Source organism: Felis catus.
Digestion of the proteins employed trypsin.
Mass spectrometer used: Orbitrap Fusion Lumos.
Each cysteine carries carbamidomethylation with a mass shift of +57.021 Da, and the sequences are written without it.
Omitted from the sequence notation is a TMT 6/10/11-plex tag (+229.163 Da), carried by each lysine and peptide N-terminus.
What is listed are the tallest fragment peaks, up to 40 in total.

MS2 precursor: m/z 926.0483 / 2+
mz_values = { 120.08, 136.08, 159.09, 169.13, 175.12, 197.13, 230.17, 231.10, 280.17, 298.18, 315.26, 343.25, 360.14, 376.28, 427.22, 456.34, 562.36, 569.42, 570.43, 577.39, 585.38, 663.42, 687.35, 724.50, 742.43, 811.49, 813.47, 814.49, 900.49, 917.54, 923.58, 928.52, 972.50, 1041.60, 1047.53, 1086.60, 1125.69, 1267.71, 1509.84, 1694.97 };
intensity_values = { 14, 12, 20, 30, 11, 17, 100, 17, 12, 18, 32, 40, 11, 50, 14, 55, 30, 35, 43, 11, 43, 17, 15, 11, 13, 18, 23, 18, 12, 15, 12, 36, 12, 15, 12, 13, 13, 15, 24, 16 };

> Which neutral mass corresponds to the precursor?
In daltons, 1850.082, from (m/z − 1.00728) × 2.

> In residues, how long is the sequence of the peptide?
12 residues long.

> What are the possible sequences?
ILEVEDLFSSLK
Estimated confidence: confident
Other contenders: n/a

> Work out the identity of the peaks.
376.28 y1 | 663.42 y4 | 923.58 y6 | 343.25 b1 | 456.34 b2 | 585.38 b3 | 928.52 b6 | 1041.60 b7 | 315.26 a1 | 120.08 imm F | 230.17 intact tag

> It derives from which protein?
Protein PALS1 (PALS1, A0ABI8AA53), residues 121 to 132.

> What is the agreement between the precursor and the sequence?
The calculated m/z equals 926.0476; accordingly, the error equals +0.7 ppm.